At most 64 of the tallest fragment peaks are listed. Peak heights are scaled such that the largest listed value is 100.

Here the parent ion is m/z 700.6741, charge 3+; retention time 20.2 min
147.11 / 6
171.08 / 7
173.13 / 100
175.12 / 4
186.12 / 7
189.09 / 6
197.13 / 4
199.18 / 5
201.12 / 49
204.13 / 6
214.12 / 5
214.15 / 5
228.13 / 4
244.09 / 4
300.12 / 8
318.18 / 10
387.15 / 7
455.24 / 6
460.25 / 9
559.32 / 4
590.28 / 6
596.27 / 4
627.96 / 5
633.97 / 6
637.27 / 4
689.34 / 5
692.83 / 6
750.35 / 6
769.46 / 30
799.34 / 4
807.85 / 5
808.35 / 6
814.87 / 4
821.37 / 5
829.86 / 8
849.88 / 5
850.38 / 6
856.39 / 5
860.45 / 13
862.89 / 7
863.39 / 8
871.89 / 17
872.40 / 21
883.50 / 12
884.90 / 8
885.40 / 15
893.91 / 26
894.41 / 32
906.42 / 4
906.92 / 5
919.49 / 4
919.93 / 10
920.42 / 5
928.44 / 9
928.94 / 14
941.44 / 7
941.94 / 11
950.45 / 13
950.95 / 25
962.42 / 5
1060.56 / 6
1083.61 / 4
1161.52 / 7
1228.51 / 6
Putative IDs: {"SLIGTEVKPFTAEAYHNGK and a calcium ion in place of two protons (+37.947 Da), position not fixed by the fragments": 0.90}
Source protein: Alkyl hydroperoxide reductase C (Cthe_1965, A3DGV4) | Precursor neutral mass: 2099.000 Da
Peak annotations:
173.13 a2
201.12 b2
894.41 y16++ isotope
893.91 y16++
950.95 y17++ isotope
885.40 y16-H2O++ isotope
950.45 y17++
941.94 y17-H2O++ isotope
318.18 y3
884.90 y16-H2O++
941.44 y17-H2O++
186.12 y2-H2O
750.35 y13++
633.97 y17+++
204.13 y2
147.11 y1
455.24 y4
689.34 y6
856.39 y15-H2O++
814.87 y14++
596.27 y16+++

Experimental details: The protease here was trypsin. Spectra were recorded on Q Exactive using HCD fragmentation.